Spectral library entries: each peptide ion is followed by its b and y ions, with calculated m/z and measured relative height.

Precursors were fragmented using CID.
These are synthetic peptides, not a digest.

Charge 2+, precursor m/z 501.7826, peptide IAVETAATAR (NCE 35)
175.119 2 y1
185.128 34 b2
245.143 1 y5^2
246.156 9 y2
284.197 21 b3
295.666 1 y6^2
347.204 26 y3
360.188 1 y7^2
409.722 62 y8^2
413.239 26 b4
418.241 45 y4
445.241 3 y9^2
489.278 37 y5
514.287 7 b5
585.324 24 b6
590.326 63 y6
656.361 12 b7
719.368 79 y7
757.409 4 b8
818.437 100 y8
828.446 2 b9
889.474 12 y9

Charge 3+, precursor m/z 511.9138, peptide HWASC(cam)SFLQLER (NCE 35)
175.119 9 y1
198.095 1 b3^2
209.126 1 y3^2
273.156 7 y4^2
304.162 22 y2
321.626 5 b5^2
324.146 1 b2
329.698 17 y5^2
365.142 7 b6^2
395.183 7 b3
403.232 11 y6^2
417.246 41 y3
438.677 25 b7^2
446.748 13 y7^2
482.215 7 b4
495.219 100 b8^2
526.763 3 y8^2
545.304 57 y4
559.248 27 b9^2
570.279 3 y9^2
615.790 46 b10^2
642.245 6 b5
658.388 48 y5
680.311 27 b11^2
698.838 1 y11^2
729.277 17 b6
805.457 5 y6
876.346 31 b7
892.489 5 y7
989.430 4 b8
1117.488 1 b9
1139.551 1 y9

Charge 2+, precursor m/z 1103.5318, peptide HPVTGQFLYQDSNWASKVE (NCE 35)
334.187 1 b3
375.224 6 y3
435.235 1 b4
462.256 11 y4
492.257 1 b5
518.241 1 y9^2
522.269 1 b9^2
533.293 9 y5
582.270 1 y10^2
586.298 1 b10^2
620.315 3 b6
687.328 1 b12^2
719.372 7 y6
720.344 2 y12^2
744.349 2 b13^2
767.383 5 b7
833.415 5 y7
837.389 8 b14^2
857.907 1 y14^2
872.908 6 b15^2
880.468 17 b8
886.418 1 y15^2
916.424 6 b16^2
920.447 52 y8
936.942 2 y16^2
980.471 5 b17^2
986.476 4 y17^2
1030.005 100 b18^2
1035.002 89 y18^2
1035.474 89 y9
1043.531 15 b9
1163.533 10 y10
1171.589 11 b10
1286.616 26 b11
1326.596 24 y11
1373.648 5 b12
1439.680 13 y12
1487.691 9 b13
1586.749 8 y13
1673.771 14 b14
1714.807 2 y14
1744.808 17 b15
1771.829 5 y15
1831.840 7 b16
1872.876 28 y16
1959.935 1 b17
1971.945 35 y17

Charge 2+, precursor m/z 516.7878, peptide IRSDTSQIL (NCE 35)
245.186 10 y2
270.192 1 b2
287.153 1 b5^2
357.224 1 b3
373.245 1 y3
394.698 12 b7^2
451.241 100 b8^2
460.246 2 y8^2
460.277 2 y4
472.251 1 b4
561.324 1 y5
573.299 2 b5
660.331 3 b6
676.351 1 y6
763.383 1 y7
788.390 46 b7
901.474 12 b8
919.484 1 y8

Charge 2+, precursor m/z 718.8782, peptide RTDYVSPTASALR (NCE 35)
258.156 3 b2
288.203 1 y2
358.208 1 y7^2
359.240 1 y3
361.677 1 b6^2
373.183 49 b3
401.725 1 y8^2
410.203 1 b7^2
446.272 2 y4
460.727 1 b8^2
496.246 1 b9^2
517.309 2 y5
536.246 5 b4
539.762 1 b10^2
575.280 1 b11^2
590.304 1 y11^2
618.357 3 y6
631.822 1 b12^2
635.315 10 b5
640.828 1 y12^2
715.410 1 y7
722.347 5 b6
802.442 12 y8
819.400 1 b7
901.510 12 y9
920.447 3 b8
991.484 5 b9
1064.573 100 y10
1078.516 4 b10
1149.553 10 b11
1179.600 8 y11
1262.638 17 b12
1280.648 12 y12

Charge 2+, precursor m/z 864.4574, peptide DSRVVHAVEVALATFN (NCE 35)
280.129 1 y2
359.167 2 b3
381.177 3 y3
432.738 3 b8^2
452.214 4 y4
458.236 4 b4
497.259 13 b9^2
546.793 31 b10^2
557.304 14 b5
565.298 6 y5
582.312 94 b11^2
586.309 1 y11^2
636.335 7 y6
638.854 73 b12^2
674.373 100 b13^2
685.377 1 y13^2
694.363 19 b6
724.896 62 b14^2
735.404 6 y7
763.428 3 y14^2
765.400 23 b7
798.431 20 b15^2
806.944 14 y15^2
963.515 2 y9
993.511 21 b9
1034.552 1 y10
1092.580 38 b10
1163.617 31 b11
1171.611 9 y11
1270.679 1 y12
1276.701 34 b12
1347.738 17 b13
1448.786 1 b14

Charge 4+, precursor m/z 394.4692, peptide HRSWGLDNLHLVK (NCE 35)
147.113 20 y1
147.587 20 b2^2
166.113 1 y4^3
180.136 1 y3^2
191.103 2 b3^2
246.181 11 y2
246.466 11 b6^3
248.666 21 y4^2
280.164 2 y7^3
284.143 5 b4^2
294.167 5 b2
305.208 11 y5^2
312.654 8 b5^2
317.859 2 y8^3
322.823 2 b8^3
359.265 41 y3
360.518 10 b9^3
362.229 27 y6^2
369.196 16 b6^2
381.199 4 b3
398.893 1 y10^3
406.204 87 b10^3
419.743 7 y7^2
426.709 74 b7^2
427.903 10 y11^3
476.285 8 y8^2
476.921 28 b12^3
479.937 8 y12^3
483.731 100 b8^2
496.324 39 y4
504.795 6 y9^2
540.273 37 b9^2
567.279 2 b4
597.835 2 y10^2
608.802 52 b10^2
609.408 52 y5
624.300 4 b5
641.351 2 y11^2
665.344 13 b11^2
719.402 1 y12^2
723.451 1 y6
737.384 2 b6
838.478 2 y7
852.411 2 b7
951.562 1 y8
966.454 2 b8
1008.584 1 y9
1079.538 1 b9

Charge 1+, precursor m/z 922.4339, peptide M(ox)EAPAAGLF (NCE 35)
277.085 1 b2
279.170 1 y2
336.192 1 y3
348.122 7 b3
407.229 3 y4
445.175 1 b4
478.266 2 y5
516.212 8 b5
575.319 100 y6
587.249 24 b6
644.271 19 b7
646.356 20 y7
757.355 97 b8
775.398 4 y8

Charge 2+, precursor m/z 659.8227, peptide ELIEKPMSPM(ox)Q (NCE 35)
243.134 28 b2
294.112 7 y2
356.218 11 b3
391.165 100 y3
421.228 1 b7^2
478.197 44 y4
482.217 7 y8^2
485.261 23 b4
513.270 23 b9^2
538.759 51 y9^2
586.788 18 b10^2
595.301 18 y10^2
609.237 3 y5
613.356 17 b5
706.290 80 y6
710.408 1 b6
834.385 60 y7
841.449 20 b7
928.481 52 b8
963.427 59 y8
1025.534 2 b9
1076.511 20 y9
1172.569 24 b10
1189.596 1 y10

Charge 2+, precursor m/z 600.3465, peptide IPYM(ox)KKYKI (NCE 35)
211.144 2 b2
260.197 2 y2
325.173 1 b5^2
340.229 2 y5^2
374.207 3 b3
389.220 1 b6^2
423.260 2 y3
470.752 2 b7^2
495.278 28 y7^2
521.243 6 b4
534.799 83 b8^2
543.804 100 y8^2
551.355 10 y4
649.338 2 b5
679.450 1 y5
777.433 7 b6
826.486 2 y6
940.496 3 b7
989.549 5 y7
1086.602 5 y8

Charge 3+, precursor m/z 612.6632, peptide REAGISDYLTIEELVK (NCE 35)
179.098 1 b3^2
207.608 1 b4^2
246.181 12 y2
264.150 2 b5^2
286.151 1 b2
309.179 1 y5^2
357.188 2 b3
359.265 7 y3
365.180 5 b7^2
365.721 5 y6^2
414.210 2 b4
416.245 15 y7^2
446.712 16 b8^2
472.787 11 y8^2
488.308 19 y4
503.254 54 b9^2
527.294 6 b5
553.777 31 b10^2
554.318 29 y9^2
614.326 1 b6
617.350 13 y5
655.348 2 y11^2
674.841 30 b12^2
711.890 3 y12^2
729.353 14 b7
730.435 41 y6
739.362 15 b13^2
740.401 5 y13^2
795.904 58 b14^2
831.482 73 y7
840.441 3 y15^2
845.438 100 b15^2
892.416 21 b8
944.566 9 y8
1005.500 9 b9
1106.548 2 b10
1107.630 2 y9
1219.632 1 b11
1477.717 1 b13